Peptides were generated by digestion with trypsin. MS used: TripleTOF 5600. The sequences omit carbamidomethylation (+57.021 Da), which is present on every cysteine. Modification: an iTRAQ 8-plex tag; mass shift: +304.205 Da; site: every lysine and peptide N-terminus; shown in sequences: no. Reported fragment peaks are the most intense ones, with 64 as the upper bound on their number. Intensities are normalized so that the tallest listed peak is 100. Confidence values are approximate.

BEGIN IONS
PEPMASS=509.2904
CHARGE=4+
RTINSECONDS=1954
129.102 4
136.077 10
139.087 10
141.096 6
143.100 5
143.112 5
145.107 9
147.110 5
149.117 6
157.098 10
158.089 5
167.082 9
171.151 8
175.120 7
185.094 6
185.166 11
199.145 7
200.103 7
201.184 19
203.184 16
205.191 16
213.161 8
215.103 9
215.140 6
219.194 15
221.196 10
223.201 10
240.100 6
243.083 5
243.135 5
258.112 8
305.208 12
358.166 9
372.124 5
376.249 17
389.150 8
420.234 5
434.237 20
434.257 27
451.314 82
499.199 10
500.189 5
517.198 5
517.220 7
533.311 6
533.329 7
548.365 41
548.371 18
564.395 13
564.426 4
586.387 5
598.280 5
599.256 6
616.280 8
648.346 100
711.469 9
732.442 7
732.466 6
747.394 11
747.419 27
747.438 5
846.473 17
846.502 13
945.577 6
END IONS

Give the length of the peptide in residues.
It contains 13 residues.

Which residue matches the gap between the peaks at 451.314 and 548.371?
That is a gap of 97.057, so it matches proline (P) (residue mass 97.053).

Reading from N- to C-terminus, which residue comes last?
Lysine, symbol K.

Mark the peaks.
451.314 = y1 +K, 548.371 = y2 +P, 732.466 = y4 +PS, 434.257 = b1 +E, 533.329 = b2 +V, 648.346 = b3 +D, 747.419 = b4 +V, 846.473 = b5 +V

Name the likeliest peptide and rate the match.
EVDVVVLEDPSPK
Probability: 0.90

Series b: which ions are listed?
b1, b2, b3, b4 and b5.

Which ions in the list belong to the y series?
y1, y2 and y4.

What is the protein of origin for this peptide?
Amine oxidase (AOC1, A0ABI7XRB1), residues 262 to 274.

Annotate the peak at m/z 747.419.
The signal at m/z 747.419 corresponds to b4, namely the first 4 residues (EVDV), charge 1+.